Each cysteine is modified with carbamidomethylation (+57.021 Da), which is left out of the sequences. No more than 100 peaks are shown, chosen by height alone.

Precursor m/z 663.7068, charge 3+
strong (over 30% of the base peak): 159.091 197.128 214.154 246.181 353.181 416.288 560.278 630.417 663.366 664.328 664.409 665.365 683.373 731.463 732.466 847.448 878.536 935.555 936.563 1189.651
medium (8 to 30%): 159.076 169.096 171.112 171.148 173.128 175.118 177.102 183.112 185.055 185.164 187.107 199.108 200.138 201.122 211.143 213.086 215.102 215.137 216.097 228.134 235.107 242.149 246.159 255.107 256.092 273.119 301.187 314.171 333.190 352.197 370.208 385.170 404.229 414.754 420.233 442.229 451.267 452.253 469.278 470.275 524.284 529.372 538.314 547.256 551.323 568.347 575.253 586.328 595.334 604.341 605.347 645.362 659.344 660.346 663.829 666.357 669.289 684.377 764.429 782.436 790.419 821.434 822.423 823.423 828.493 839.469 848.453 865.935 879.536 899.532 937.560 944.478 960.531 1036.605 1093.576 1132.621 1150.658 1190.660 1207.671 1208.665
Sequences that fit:
1. QLQVVDVGGGTGFTTLGIVK (99%)
Mods: none; Chemical formula: C89H149N23O28; Theoretical neutral mass: 1988.0942 Da; Precursor mass error: +2.2 ppm; Matched intensity: 60%; Bond coverage: 15 of 19; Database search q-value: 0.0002; Measured neutral mass: 1988.099 Da
Peaks accounted for: int. GT 159.076; int. LG 171.112; int. VD-CO 187.107; int. QV-CO 200.138; a2 214.154; int. VD 215.102; int. GGT 216.097; int. QV 228.134; b2 242.149; y2 246.181; int. GGGT 273.119; int. VVD 314.171; b3-H2O 352.197; b3-NH3 353.181; b3 370.208; y4 416.288; int. QVVD 442.229; b4-H2O 451.267; b4-NH3 452.253; b4 469.278; y5 529.372; y11-H2O++ 538.314; b5-NH3 551.323; b5 568.347; y13-H2O++ 595.334; y13++ 604.341; y6 630.417; y14-NH3++ 645.362; b6-H2O 665.365; b6-NH3 666.357; b6 683.373; b6 isotope 684.377; y7 731.463; y7 isotope 732.466; b7-H2O 764.429; b7 782.436; b8-NH3 822.423; b8-NH3 isotope 823.423; b8 839.469; y8 878.536; y8 isotope 879.536; y9 935.555; y9 isotope 936.563; y9 2nd isotope 937.560; y10 1036.605; b12-H2O 1093.576; y12-H2O 1132.621; y12 1150.658; y13-H2O 1189.651; y13-H2O isotope 1190.660; y13 1207.671; y13 isotope 1208.665

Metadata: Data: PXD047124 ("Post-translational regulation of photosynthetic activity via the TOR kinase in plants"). The biological material was derived from Nicotiana benthamiana. Recorded for this sample: material: leaf; treatment: biotin labelling; time: 30 min; extract: streptavidin enrichment of biotinylated proteins. Proteins were proteolysed with trypsin. The fragmentation method was HCD, and the measurements were made on Q Exactive.